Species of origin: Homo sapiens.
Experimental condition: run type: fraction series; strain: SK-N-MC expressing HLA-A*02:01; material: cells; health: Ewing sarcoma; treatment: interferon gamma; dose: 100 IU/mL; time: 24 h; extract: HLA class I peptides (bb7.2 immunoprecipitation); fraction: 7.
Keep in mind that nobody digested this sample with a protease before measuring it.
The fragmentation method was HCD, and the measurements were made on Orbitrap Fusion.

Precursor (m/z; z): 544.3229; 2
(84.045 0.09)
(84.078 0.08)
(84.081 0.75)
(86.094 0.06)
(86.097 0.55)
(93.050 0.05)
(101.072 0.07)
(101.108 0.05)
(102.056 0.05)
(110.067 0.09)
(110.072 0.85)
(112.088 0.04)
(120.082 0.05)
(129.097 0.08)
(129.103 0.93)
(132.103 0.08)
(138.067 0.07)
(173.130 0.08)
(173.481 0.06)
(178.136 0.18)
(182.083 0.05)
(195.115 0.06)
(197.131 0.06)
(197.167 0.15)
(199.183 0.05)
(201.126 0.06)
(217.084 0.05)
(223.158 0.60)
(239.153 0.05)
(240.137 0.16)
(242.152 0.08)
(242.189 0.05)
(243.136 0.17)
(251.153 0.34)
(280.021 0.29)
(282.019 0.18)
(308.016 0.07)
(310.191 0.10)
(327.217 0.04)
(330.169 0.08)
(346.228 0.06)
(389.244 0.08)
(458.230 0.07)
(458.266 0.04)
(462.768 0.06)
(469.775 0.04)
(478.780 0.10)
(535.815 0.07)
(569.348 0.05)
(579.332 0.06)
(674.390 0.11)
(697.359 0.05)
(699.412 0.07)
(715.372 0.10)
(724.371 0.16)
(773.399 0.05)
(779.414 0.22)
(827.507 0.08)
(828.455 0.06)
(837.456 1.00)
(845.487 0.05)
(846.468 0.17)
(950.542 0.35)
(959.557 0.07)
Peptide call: KITDLQKEL - 99%
Modifications: none
Elemental formula: C48H86N12O16
Mass error: +2.5 ppm
Cleavages seen: 6 of 8
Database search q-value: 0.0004
Source protein: Centromere-associated protein E (CENPE, Q02224)
Protein positions: 721-729
Species: Homo sapiens
Measured neutral mass: 1086.631 Da
What each peak is:
(84.045 0.09) [imm. E-H2O]
(84.078 0.08) [unassigned]
(84.081 0.75) [imm. K-NH3]
(86.094 0.06) [unassigned]
(86.097 0.55) [imm. L/I]
(93.050 0.05) [unassigned]
(101.072 0.07) [imm. Q]
(101.108 0.05) [a1]
(102.056 0.05) [imm. E]
(110.067 0.09) [unassigned]
(110.072 0.85) [unassigned]
(112.088 0.04) [unassigned]
(120.082 0.05) [unassigned]
(129.097 0.08) [unassigned]
(129.103 0.93) [unassigned]
(132.103 0.08) [y1]
(138.067 0.07) [unassigned]
(173.130 0.08) [unassigned]
(173.481 0.06) [unassigned]
(178.136 0.18) [unassigned]
(182.083 0.05) [unassigned]
(195.115 0.06) [unassigned]
(197.131 0.06) [unassigned]
(197.167 0.15) [unassigned]
(199.183 0.05) [unassigned]
(201.126 0.06) [unassigned]
(217.084 0.05) [unassigned]
(223.158 0.60) [unassigned]
(239.153 0.05) [unassigned]
(240.137 0.16) [unassigned]
(242.152 0.08) [unassigned]
(242.189 0.05) [b2]
(243.136 0.17) [y2-H2O]
(251.153 0.34) [unassigned]
(280.021 0.29) [unassigned]
(282.019 0.18) [unassigned]
(308.016 0.07) [unassigned]
(310.191 0.10) [unassigned]
(327.217 0.04) [unassigned]
(330.169 0.08) [unassigned]
(346.228 0.06) [unassigned]
(389.244 0.08) [y3]
(458.230 0.07) [unassigned]
(458.266 0.04) [b4]
(462.768 0.06) [unassigned]
(469.775 0.04) [b8-H2O²⁺]
(478.780 0.10) [b8²⁺]
(535.815 0.07) [precursor-NH3²⁺]
(569.348 0.05) [unassigned]
(579.332 0.06) [unassigned]
(674.390 0.11) [unassigned]
(697.359 0.05) [unassigned]
(699.412 0.07) [b6]
(715.372 0.10) [unassigned]
(724.371 0.16) [unassigned]
(773.399 0.05) [unassigned]
(779.414 0.22) [unassigned]
(827.507 0.08) [b7]
(828.455 0.06) [y7-H2O]
(837.456 1.00) [unassigned]
(845.487 0.05) [unassigned]
(846.468 0.17) [y7]
(950.542 0.35) [unassigned]
(959.557 0.07) [y8]